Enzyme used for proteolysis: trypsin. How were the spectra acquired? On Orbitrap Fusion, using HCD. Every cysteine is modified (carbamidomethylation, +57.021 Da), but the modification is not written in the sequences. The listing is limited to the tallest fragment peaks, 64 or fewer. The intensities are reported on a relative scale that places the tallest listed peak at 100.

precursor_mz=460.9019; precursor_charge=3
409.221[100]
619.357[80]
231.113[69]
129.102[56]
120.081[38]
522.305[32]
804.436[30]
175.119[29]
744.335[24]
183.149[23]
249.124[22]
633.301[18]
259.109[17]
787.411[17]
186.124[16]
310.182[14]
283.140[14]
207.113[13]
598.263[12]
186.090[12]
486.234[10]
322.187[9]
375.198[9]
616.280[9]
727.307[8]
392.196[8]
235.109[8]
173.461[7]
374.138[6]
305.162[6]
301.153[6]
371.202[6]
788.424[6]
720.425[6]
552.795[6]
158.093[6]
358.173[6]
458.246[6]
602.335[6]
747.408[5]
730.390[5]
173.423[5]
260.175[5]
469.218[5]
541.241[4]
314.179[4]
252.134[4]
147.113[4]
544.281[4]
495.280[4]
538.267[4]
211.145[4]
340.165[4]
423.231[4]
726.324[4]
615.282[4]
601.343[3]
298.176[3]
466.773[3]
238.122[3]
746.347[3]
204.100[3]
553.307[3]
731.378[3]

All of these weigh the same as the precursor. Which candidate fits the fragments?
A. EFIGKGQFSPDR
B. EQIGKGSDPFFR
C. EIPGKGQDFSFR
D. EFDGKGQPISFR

D

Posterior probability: 0.99
Peak labels:
y3+ 409.221
y5+ 619.357
imm(F) 120.081
y4+ 522.305
y7+ 804.436
y1+ 175.119
b7-H2O+ 744.335
PI-CO internal 183.149
a2+ 249.124
b2-H2O+ 259.109
y7-NH3+ 787.411
GK internal 186.124
y5++ 310.182
GQP internal 283.140
SF-CO internal 207.113
y2+ 322.187
b6-H2O+ 616.280
y3-NH3+ 392.196
SF internal 235.109
b3-H2O+ 374.138
y2-NH3+ 305.162
DGK internal 301.153
GKGQ internal 371.202
y10++ 552.795
y1-NH3+ 158.093
DGKG internal 358.173
y5-NH3+ 602.335
y6+ 747.408
y6-NH3+ 730.390
y10-NH3++ 544.281
y9++ 495.280
PI internal 211.145
y5-H2O+ 601.343
PIS internal 298.176
y8++ 466.773